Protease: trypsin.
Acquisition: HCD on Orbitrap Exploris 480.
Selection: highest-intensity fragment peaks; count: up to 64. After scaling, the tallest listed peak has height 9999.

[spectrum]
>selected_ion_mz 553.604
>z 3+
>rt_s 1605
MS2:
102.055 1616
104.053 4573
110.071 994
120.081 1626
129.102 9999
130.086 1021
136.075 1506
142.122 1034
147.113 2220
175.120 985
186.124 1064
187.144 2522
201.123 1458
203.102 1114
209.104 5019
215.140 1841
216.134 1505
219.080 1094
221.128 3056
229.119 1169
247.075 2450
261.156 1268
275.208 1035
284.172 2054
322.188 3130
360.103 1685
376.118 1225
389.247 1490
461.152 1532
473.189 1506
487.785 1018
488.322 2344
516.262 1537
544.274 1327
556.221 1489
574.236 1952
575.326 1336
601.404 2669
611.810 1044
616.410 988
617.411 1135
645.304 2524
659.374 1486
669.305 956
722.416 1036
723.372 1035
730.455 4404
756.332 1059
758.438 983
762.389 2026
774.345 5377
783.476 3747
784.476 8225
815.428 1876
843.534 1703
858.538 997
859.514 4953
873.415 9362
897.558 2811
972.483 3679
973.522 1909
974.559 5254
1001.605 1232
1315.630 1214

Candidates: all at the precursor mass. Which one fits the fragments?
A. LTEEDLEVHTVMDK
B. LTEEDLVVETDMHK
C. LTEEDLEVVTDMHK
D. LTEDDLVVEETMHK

The answer is D. How many b and y ions does each candidate match? 3 for A, 4 for B, 4 for C and 10 for D.

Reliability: near certain
Peak annotations: 102.06: Imm-E | 104.05: Imm-M | 110.07: Imm-H | 129.10: y(1)-H2O | 130.09: y(1)-NH3 | 147.11: y(1) | 187.14: a(2) | 215.14: b(2) | 284.17: y(2) | 360.10: internal-EDD | 461.15: internal-TEDD | 473.19: internal-EDDL | 516.26: y(4) | 556.22: b(5)-H2O | 574.24: b(5) | 645.30: y(5) | 669.31: b(6)-H2O | 756.33: y(6)-H2O | 774.35: y(6) | 873.42: y(7) | 972.48: y(8) | 1315.63: y(11)